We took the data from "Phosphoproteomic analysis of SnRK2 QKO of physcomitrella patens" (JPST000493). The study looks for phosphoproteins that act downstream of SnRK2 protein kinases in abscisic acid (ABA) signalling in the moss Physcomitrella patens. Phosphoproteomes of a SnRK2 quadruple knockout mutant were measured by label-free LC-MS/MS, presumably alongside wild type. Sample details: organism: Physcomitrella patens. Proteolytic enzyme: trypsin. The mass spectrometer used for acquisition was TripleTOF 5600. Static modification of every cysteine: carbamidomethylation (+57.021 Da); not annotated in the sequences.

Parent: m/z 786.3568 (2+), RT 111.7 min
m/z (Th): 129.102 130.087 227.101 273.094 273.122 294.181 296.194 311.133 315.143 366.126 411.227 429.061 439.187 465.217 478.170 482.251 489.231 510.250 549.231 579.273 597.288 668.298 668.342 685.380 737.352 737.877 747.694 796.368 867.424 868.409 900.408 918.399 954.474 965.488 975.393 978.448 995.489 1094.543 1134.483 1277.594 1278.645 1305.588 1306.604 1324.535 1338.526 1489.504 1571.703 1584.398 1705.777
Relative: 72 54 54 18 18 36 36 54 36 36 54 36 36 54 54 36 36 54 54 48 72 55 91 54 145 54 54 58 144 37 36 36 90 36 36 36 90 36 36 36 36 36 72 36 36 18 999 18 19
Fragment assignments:
y3 +YTK: 411.227
y5 +GE: 597.288
y7 +QA: 796.368
y8 +A: 867.424
y9 +Q: 995.489
y10 +V: 1094.543
b4: 478.170
b12: 1324.535
y1-H2O: 129.102
y1-NH3: 130.087
y5-H2O: 579.273
y9-NH3: 978.448
y9-H2O²⁺: 489.231
y12-H3PO4: 1277.594
parent: 1571.703
Shortlist:
1. VPS[+79.9663]NVQAQAGEYTK [firm, 99%]
Modified residues: phosphorylation on S3
Chemical formula: C64H103N18O26P
Matched intensity: 54%
Measured neutral mass: 1570.699 Da